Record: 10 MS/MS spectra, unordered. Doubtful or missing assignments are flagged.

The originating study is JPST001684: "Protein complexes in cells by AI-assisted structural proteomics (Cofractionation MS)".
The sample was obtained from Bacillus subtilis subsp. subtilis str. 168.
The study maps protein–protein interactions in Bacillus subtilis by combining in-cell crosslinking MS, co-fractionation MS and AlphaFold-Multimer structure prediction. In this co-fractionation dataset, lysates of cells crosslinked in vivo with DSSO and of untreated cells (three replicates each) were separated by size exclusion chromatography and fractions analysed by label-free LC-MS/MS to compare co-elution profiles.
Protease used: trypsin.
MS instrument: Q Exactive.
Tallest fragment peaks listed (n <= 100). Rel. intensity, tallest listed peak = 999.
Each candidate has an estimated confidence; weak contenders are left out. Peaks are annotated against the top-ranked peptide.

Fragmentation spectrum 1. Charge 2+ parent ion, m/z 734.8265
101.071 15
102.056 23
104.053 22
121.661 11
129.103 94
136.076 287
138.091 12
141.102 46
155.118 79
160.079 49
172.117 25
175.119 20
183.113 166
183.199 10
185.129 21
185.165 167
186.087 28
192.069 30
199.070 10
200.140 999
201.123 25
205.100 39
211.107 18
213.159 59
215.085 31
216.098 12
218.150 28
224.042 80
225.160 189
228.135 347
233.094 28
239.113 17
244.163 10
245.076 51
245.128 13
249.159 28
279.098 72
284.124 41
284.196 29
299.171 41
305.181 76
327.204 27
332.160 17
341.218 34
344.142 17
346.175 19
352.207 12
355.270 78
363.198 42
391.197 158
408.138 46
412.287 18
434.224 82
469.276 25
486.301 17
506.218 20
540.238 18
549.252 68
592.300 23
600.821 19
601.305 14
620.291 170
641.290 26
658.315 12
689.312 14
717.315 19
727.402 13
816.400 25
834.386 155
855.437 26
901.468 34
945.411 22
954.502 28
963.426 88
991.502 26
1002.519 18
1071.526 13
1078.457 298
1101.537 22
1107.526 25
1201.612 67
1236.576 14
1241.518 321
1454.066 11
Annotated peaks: a2+ = 200.140, b2+ = 228.135, y11+ = 1241.518, y10+ = 1078.457, Y immonium = 136.076, y6+ = 620.291, b3+ = 391.197, y8+ = 834.386, y1-H2O+ = 129.103, y9+ = 963.426, y4+ = 434.224, y3+ = 305.181, YD internal = 279.098, y5+ = 549.252, DE internal = 245.076, YDE internal = 408.138, y2+ = 218.150, y2-NH3+ = 201.123, E immonium = 102.056, y9-H2O+ = 945.411, b6-NH3+ = 717.315, b2-NH3+ = 211.107
Possible sequences:
1) NLYDEVN(deam)ADESAK - very high
Cleavages seen: 9 of 12 | Precursor neutral mass: 1467.638 Da

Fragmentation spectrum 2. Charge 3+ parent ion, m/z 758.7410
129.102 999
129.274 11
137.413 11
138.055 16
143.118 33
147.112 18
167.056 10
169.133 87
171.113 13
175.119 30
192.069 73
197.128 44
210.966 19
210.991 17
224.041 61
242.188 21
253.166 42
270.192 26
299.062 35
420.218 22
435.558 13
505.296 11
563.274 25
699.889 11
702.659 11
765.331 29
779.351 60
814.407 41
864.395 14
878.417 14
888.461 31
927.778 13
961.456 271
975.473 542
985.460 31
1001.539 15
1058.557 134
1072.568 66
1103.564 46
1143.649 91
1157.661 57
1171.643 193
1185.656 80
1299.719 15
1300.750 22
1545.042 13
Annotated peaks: y9+ = 975.473, b11+ = 1171.643, b10+ = 1058.557, a11+ = 1143.649, y7+ = 779.351, y10+ = 1103.564, b2-NH3+ = 253.166, b7-NH3+ = 814.407, b8+ = 888.461, y1+ = 175.119, b2+ = 270.192, y5+ = 563.274, y4+ = 420.218, b9+ = 1001.539, y8+ = 878.417
Possible sequences:
1) IRFPETSGIGIKPVSEE(me)GTSR - high
2) IRFPETSGIGIKPVSE(me)EGTSR - very low
The site of the modification is ambiguous.
Cleavages seen: 11 of 20 | Precursor neutral mass: 2273.201 Da

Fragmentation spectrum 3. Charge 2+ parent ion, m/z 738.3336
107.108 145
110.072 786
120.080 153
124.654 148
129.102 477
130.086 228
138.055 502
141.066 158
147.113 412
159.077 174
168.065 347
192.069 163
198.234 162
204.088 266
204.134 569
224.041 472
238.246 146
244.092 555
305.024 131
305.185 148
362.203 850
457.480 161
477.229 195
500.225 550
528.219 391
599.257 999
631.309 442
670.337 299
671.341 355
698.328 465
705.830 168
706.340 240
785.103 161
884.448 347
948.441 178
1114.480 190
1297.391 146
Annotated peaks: b6+ = 599.257, y4+ = 362.203, H immonium = 110.072, y2+ = 204.134, b3+ = 244.092, b10++ = 500.225, y1-H2O+ = 129.102, b7+ = 698.328, y7+ = 631.309, y1+ = 147.113, b5+ = 528.219, y10-CH4SO+ = 884.448, y1-NH3+ = 130.086, y5+ = 477.229, b11+ = 1114.480, y10+ = 948.441, GT internal = 159.077, GT-H2O internal = 141.066, F immonium = 120.080, y3+ = 305.185
Possible sequences:
1) GGEFHAVM(ox)GPN(deam)GTGK - very high
Cleavages seen: 10 of 14 | Precursor neutral mass: 1474.653 Da

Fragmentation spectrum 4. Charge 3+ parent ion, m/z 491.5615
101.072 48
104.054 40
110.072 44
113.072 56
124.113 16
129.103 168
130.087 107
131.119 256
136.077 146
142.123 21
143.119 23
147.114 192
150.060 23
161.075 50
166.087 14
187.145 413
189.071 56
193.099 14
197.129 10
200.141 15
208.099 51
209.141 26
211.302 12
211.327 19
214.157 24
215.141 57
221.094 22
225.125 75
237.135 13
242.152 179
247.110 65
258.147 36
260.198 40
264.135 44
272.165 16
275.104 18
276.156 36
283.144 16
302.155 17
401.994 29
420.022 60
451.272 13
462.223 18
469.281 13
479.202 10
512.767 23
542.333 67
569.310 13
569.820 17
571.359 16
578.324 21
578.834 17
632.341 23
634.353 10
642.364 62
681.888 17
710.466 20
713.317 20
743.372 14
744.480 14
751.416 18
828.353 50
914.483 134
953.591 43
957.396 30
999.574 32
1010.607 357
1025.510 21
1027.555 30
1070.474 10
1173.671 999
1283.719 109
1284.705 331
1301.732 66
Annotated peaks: a2+ = 187.145, y1+ = 147.114, y1-H2O+ = 129.103, y1-NH3+ = 130.087, b2+ = 215.141, y7+ = 828.353, H immonium = 110.072, M immonium = 104.054, y2+ = 276.156, y2-H2O+ = 258.147, y8+ = 957.396, y6+ = 713.317, y4+ = 462.223, LGM internal = 302.155, b3+ = 272.165, y9+ = 1070.474, y8++ = 479.202, b2-H2O+ = 197.129
Possible sequences:
1) TLGMIEN(deam)NHADEK - moderate
2) TLGMIENN(deam)HADEK - very low
The site of the modification is ambiguous.
Precursor neutral mass: 1471.663 Da

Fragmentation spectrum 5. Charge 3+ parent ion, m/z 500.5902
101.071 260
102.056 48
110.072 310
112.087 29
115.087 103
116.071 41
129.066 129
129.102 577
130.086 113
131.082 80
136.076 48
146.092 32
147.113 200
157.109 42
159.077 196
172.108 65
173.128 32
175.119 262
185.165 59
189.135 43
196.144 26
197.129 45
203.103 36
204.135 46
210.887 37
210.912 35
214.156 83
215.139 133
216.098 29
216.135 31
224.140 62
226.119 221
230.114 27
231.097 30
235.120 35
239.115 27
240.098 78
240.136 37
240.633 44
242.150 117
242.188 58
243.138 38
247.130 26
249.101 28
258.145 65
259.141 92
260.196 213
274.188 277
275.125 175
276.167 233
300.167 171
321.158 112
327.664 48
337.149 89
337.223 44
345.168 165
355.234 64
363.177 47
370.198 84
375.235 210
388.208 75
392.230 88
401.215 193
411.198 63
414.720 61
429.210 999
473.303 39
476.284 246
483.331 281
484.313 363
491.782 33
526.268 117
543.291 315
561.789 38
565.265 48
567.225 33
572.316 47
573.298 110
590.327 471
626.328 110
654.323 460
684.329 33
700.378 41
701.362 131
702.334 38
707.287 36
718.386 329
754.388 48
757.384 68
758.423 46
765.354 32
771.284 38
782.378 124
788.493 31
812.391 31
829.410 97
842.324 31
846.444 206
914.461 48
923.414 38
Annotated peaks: b3+ = 429.210, y5+ = 590.327, b5+ = 654.323, y6+ = 718.386, Q immonium = 101.071, y4+ = 476.284, y2+ = 276.167, y3+ = 375.235, y7+ = 846.444, a3+ = 401.215, b2+ = 300.167, y6-NH3+ = 701.362, b6+ = 782.378, b4+ = 526.268, y5-NH3+ = 573.298, a5+ = 626.328, y7-NH3+ = 829.410, y2-NH3+ = 259.141, y1-NH3+ = 172.108, b3-H2O+ = 411.198, y7-H2O++ = 414.720, b5++ = 327.664, a6+ = 754.388, E immonium = 102.056, y5-H2O+ = 572.316, y1+ = 189.135, y6-H2O+ = 700.378, b6-NH3+ = 765.354, R-NH3 immonium = 112.087
Possible sequences:
1) RE(me)EPQQQNTVSR(me) - moderate
2) R(me)EEPQQQNTVSR(me) - very low
The site of the modification is ambiguous.
Precursor neutral mass: 1498.749 Da

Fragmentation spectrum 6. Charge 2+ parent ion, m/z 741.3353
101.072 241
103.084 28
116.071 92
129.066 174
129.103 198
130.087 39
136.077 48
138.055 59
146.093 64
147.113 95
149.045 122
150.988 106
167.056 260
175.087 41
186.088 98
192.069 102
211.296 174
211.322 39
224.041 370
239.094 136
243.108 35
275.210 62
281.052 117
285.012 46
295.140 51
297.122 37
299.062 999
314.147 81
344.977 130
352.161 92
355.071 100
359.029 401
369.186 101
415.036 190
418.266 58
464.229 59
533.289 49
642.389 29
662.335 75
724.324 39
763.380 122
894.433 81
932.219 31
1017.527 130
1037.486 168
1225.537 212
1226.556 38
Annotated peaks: a2+ = 101.072, y10+ = 1225.537, y1-H2O+ = 129.103, b2+ = 129.066, y8+ = 1037.486, y6+ = 763.380, y1+ = 147.113, y7+ = 894.433, b4+ = 314.147, y5+ = 662.335, y2+ = 275.210, y3+ = 418.266, y4+ = 533.289, y1-NH3+ = 130.087, b4-NH3+ = 297.122, GQG internal = 243.108
Possible sequences:
1) AGQGME(me)MTEDE(me)KK - high
Cleavages seen: 11 of 12 | Precursor neutral mass: 1480.656 Da

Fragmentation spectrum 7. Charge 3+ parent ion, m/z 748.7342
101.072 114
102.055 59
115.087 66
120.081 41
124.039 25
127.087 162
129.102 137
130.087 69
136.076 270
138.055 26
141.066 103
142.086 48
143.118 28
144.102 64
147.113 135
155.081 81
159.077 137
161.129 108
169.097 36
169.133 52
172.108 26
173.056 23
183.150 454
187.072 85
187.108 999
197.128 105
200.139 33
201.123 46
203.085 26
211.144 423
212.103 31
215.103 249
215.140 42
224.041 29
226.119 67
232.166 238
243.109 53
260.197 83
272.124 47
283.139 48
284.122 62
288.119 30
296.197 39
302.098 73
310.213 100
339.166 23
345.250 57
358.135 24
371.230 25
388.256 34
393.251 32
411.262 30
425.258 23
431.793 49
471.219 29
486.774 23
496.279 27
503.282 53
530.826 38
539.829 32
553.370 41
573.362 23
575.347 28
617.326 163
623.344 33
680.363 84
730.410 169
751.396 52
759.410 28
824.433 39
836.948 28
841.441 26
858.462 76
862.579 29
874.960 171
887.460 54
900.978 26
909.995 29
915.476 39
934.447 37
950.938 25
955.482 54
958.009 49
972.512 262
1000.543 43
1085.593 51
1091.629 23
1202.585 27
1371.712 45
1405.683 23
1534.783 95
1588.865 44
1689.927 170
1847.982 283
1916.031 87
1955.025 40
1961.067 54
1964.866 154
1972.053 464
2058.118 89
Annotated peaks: -
Possible sequences: unassigned
Precursor neutral mass: 2243.181 Da

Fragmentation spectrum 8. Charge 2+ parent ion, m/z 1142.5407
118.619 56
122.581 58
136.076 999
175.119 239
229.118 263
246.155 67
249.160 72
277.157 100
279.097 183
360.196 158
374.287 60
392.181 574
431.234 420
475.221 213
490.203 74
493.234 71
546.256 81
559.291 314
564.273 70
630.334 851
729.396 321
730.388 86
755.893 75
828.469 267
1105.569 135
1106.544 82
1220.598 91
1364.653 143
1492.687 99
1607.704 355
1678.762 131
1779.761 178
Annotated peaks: Y immonium = 136.076, y6+ = 630.334, b3+ = 392.181, y4+ = 431.234, y14+ = 1607.704, y7+ = 729.396, y5+ = 559.291, y8+ = 828.469, b2+ = 229.118, y1+ = 175.119, DY internal = 279.097, y3+ = 360.196, y10+ = 1105.569, y15+ = 1678.762, y13+ = 1492.687, y11+ = 1220.598, y2+ = 246.155
Possible sequences:
1) IDYLTADE(me)EDNYVVAQANAR - low
2) IDYLTADEE(me)DNYVVAQANAR - low
The site of the modification is ambiguous.
Precursor neutral mass: 2283.067 Da

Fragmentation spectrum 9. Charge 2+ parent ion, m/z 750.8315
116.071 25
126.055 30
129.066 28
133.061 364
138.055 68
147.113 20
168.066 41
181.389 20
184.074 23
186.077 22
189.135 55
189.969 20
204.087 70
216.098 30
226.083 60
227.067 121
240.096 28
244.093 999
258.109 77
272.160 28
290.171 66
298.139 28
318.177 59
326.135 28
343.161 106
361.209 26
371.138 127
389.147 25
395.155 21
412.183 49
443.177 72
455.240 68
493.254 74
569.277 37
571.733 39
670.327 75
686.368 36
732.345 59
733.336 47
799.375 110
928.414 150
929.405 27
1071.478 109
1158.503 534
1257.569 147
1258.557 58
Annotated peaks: b2+ = 244.093, y9+ = 1158.503, y7+ = 928.414, y10+ = 1257.569, b2-NH3+ = 227.067, y6+ = 799.375, y8+ = 1071.478, b3+ = 343.161, y5+ = 670.327, y3+ = 455.240, b2-H2O+ = 226.083, y2+ = 318.177, y1+ = 189.135, b4-H2O+ = 412.183, y4+ = 569.277, a2+ = 216.098, b3-NH3+ = 326.135
Possible sequences:
1) DQVSE(me)EETNHER(me) - moderate
2) DQVSE(me)EETNHE(me)R - very low
The site of the modification is ambiguous.
Precursor neutral mass: 1499.648 Da

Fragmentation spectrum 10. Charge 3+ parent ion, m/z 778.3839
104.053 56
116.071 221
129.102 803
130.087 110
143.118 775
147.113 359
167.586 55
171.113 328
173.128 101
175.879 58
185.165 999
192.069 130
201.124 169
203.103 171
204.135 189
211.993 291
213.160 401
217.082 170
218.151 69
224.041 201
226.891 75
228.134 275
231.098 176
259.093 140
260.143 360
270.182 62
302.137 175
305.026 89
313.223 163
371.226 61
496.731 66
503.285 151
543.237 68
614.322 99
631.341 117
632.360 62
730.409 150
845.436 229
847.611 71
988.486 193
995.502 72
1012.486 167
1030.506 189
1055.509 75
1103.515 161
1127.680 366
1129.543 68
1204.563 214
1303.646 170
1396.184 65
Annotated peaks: y1-H2O+ = 129.102, a2+ = 143.118, y1+ = 147.113, b2+ = 171.113, b3+ = 228.134, y7+ = 845.436, y10+ = 1204.563, y8+ = 988.486, b10+ = 1030.506, y11+ = 1303.646, b10-H2O+ = 1012.486, y9+ = 1103.515, y4+ = 503.285, y6+ = 730.409, y5+ = 631.341, y1-NH3+ = 130.087, y3-H2O+ = 371.226
Possible sequences:
1) GLGIEKDDTTVTDE(me)DVQNELK - high
Cleavages seen: 11 of 20 | Precursor neutral mass: 2332.130 Da